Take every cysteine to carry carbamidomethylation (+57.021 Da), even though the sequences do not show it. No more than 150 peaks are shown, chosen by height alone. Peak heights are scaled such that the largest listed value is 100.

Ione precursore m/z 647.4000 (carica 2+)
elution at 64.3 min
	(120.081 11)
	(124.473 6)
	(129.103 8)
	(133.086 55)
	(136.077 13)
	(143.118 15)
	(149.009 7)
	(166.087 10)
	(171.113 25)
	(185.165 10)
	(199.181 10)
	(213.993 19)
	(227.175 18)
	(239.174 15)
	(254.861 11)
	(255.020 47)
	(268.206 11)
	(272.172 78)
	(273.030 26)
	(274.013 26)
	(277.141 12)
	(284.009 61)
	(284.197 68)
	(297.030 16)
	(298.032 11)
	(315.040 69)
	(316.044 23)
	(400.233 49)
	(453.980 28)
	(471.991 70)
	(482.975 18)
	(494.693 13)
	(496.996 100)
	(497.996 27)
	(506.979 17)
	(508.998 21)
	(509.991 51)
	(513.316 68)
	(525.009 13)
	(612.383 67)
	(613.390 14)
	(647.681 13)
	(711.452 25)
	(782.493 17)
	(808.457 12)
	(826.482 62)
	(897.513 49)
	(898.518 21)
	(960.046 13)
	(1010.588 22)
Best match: VALLADVVLQPR
Estimated confidence: 99%
Mods: none
Chemical formula: C59H104N16O16
Calculated monoisotopic mass: 1292.7816 Da
Share of listed intensity explained: 38%
Bonds covered: 9 of 11
Protein: Mitochondrial-processing peptidase subunit alpha (PMPCA, Q10713)
Location: 164-175
Ions assigned: 143.118 a2 | 171.113 b2 | 272.172 y2 | 284.197 b3 | 400.233 y3 | 513.316 y4 | 612.383 y5 | 613.390 y5 13C | 711.452 y6 | 826.482 y7 | 897.513 y8 | 898.518 y8 13C | 1010.588 y9

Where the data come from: Source species: Homo sapiens. The fragments were produced by HCD.